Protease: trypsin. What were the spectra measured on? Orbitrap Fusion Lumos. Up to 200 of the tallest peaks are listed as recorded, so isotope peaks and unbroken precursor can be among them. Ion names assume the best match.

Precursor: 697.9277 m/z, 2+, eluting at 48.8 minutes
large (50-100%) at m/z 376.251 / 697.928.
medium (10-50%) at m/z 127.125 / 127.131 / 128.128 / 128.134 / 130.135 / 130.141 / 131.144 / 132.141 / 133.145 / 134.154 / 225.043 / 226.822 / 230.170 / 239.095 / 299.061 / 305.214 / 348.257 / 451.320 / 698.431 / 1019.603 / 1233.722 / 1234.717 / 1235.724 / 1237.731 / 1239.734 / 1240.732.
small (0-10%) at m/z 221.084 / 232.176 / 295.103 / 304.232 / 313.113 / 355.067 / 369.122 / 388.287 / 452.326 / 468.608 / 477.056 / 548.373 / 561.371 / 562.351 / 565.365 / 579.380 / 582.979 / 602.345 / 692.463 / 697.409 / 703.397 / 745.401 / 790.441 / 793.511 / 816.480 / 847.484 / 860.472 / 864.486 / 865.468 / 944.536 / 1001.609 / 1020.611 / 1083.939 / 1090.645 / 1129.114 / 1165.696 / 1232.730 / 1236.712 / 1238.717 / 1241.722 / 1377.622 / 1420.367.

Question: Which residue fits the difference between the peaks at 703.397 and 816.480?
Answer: Observed 113.083, residue mass 113.084, matched to leucine or isoleucine (L/I).

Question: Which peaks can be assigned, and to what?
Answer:
- 451.320: y1 +K(tmtpro)
- 579.380: y2 +Q
- 692.463: y3 +L
- 793.511: y4 +T
- 1019.603: y6 +PE
- 376.251: b1 +(tmtpro)-A
- 602.345: b3 +PE
- 703.397: b4 +T
- 816.480: b5 +L
- 944.536: b6 +Q
- 561.371: y2-H2O
- 562.351: y2-NH3
- 348.257: a1
- 697.928: parent²⁺
- 305.214: cleaved tag
- 127.125: tag reporter
- 127.131: tag reporter
- 128.128: tag reporter
- 128.134: tag reporter
- 130.135: tag reporter
- 130.141: tag reporter
- 131.144: tag reporter
- 132.141: tag reporter
- 133.145: tag reporter
- 134.154: tag reporter
- 452.326: y1 isotope
- 698.431: parent²⁺ isotope
- 1020.611: y6 isotope

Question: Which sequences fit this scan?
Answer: (tmtpro)-APETLQK(tmtpro)
Certainty: confident
Other candidates: none

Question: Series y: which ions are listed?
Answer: y1, y2, y3, y4 and y6.

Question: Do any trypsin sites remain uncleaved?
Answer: The peptide contains none.

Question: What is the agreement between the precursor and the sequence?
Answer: The theoretical value, m/z 697.9286, yields a relative error of -1.3 ppm.